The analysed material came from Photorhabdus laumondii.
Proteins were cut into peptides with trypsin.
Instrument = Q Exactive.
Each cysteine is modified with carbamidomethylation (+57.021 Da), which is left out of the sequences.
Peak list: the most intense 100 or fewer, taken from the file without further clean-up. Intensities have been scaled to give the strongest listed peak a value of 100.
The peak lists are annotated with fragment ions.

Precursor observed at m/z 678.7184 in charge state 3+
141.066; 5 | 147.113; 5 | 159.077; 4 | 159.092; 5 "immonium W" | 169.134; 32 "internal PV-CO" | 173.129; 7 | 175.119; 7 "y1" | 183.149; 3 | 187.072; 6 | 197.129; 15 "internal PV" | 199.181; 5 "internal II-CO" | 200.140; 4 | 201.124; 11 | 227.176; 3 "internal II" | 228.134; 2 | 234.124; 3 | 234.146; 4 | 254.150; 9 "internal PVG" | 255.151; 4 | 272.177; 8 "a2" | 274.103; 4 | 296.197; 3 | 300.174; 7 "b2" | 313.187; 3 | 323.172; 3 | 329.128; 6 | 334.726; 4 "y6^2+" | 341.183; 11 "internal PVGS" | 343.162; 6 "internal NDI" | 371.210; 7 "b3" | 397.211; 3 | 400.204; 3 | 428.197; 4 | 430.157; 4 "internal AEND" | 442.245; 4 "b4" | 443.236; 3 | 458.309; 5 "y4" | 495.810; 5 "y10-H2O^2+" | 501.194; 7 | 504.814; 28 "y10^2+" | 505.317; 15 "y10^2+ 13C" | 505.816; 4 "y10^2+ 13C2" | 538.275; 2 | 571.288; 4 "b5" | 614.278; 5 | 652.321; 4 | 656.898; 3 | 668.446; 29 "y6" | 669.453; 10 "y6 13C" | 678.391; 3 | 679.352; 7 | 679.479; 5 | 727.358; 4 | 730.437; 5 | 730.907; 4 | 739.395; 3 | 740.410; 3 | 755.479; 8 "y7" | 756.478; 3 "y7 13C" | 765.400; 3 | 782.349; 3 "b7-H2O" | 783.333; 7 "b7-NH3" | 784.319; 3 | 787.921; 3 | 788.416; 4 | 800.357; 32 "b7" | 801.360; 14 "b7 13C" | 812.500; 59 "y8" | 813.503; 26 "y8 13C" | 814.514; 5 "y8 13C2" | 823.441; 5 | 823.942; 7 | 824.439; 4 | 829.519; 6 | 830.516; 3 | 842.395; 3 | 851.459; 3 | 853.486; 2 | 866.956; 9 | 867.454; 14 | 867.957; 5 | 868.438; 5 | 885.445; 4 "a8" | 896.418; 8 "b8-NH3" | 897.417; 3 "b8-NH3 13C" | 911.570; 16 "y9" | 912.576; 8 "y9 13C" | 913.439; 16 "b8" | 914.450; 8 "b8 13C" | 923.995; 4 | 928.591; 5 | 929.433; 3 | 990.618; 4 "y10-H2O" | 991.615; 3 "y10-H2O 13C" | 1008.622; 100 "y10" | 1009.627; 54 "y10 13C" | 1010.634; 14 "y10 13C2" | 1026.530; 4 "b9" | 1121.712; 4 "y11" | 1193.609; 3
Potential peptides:
1. WLAAENDIIPVGSPIAVIR, 0.99
Molecular formula: C94H152N24O26; Share of listed intensity explained: 73%; Cleavages seen: 13 of 18; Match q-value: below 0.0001; Species: Photorhabdus laumondii; Measured neutral mass: 2033.133 Da; Order taken from the database: W1-L2, N6-D7, P14-I15, A16-I18